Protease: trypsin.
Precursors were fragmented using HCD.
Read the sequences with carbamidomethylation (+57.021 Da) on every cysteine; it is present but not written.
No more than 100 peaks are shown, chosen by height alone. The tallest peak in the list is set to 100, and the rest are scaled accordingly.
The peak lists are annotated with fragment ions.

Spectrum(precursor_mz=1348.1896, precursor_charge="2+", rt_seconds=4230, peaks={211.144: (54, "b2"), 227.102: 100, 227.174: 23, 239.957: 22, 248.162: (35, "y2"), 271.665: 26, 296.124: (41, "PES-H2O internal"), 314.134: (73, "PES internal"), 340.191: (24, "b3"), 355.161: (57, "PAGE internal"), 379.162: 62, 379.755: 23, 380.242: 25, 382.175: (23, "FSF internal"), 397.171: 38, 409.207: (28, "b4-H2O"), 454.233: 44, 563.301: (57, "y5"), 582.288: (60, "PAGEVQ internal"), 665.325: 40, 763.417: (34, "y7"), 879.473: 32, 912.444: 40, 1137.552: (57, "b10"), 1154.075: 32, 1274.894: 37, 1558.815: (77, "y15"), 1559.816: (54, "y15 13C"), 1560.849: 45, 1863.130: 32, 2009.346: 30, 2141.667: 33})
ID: LPESTFSFLDPAGEVQTITVSDLTK - high
Mods: none; Molecular formula: C121H191N27O42; Monoisotopic mass: 2694.3640 Da; Matched intensity: 50%; Bond coverage: 6 of 24; Neutral mass: 2694.365 Da